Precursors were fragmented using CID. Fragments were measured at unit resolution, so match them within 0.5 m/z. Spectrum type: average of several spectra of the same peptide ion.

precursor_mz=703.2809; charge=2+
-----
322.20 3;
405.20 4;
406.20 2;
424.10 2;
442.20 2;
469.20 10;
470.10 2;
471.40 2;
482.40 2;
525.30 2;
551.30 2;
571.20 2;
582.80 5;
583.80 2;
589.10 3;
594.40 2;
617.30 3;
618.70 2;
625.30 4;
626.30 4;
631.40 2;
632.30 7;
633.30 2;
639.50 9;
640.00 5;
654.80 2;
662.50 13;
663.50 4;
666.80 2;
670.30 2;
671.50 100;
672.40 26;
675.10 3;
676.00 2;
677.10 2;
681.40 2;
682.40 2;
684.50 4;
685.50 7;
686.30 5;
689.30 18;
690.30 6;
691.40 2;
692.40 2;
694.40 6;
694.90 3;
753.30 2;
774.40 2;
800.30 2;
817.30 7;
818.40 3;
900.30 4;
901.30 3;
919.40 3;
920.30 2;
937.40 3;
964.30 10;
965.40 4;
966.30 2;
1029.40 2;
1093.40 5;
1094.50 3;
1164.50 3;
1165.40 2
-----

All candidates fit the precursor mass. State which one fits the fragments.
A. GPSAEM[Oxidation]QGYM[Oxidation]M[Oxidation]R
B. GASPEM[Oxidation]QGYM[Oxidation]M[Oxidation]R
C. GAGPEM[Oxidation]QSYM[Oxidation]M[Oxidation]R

Candidate A: GPSAEM[Oxidation]QGYM[Oxidation]M[Oxidation]R. The matched b and y ions number 16 for A, 14 for B and 8 for C.

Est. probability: 99%
Peak identities: 322.20 is y2, 424.10 is b5-H2O, 442.20 is b5, 469.20 is y3, 470.10 is y3 isotope, 571.20 is b6-H2O, 582.80 is y9++, 632.30 is y4, 633.30 is y4 isotope, 689.30 is y5, 690.30 is y5 isotope, 694.40 is parent-H2O++, 817.30 is y6, 818.40 is y6 isotope, 919.40 is b9-H2O, 937.40 is b9, 964.30 is y7, 965.40 is y7 isotope, 1093.40 is y8, 1094.50 is y8 isotope, 1164.50 is y9, 1165.40 is y9 isotope